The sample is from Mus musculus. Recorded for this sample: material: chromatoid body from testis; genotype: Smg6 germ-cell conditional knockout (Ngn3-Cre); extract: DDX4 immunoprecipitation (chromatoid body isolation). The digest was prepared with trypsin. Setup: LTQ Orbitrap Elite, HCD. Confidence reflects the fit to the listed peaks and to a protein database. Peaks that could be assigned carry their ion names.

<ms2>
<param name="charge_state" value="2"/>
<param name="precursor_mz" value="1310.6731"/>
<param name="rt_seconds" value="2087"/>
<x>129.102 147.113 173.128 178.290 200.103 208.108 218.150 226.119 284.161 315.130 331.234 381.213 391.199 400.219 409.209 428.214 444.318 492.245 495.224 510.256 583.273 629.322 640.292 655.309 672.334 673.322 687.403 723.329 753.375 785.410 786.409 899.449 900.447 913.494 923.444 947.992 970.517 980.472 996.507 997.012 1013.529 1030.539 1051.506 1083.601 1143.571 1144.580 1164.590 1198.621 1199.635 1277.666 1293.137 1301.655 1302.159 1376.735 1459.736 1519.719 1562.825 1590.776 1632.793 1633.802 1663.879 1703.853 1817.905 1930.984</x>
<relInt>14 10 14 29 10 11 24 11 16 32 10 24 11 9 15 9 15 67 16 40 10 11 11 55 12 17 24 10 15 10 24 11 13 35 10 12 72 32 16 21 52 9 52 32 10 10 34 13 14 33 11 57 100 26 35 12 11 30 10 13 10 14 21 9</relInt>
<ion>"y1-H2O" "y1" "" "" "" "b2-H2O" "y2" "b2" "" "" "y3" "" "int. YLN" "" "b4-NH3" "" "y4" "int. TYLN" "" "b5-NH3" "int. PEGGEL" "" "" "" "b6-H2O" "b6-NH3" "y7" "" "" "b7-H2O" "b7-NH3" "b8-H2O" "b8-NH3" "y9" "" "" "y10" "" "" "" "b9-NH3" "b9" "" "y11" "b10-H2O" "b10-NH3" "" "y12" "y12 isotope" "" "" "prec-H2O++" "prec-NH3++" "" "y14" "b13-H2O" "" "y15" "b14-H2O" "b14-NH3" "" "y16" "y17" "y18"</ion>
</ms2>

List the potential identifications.
QPSITYLNLMFNDIGPEGGELIAK - 99%
Looks chimeric with: AQDIEAGDGTTSVVIIAGSLLDSC(+57.02)TK, charge 2, m/z 1311.15; its peaks: b2 200.103, b3 315.130, b4 428.214, y4 495.224, y6 723.329, y8 923.444, y9 980.472, y10 1051.506, y11 1164.590, y12 1277.666, y13 1376.735, y16 1663.879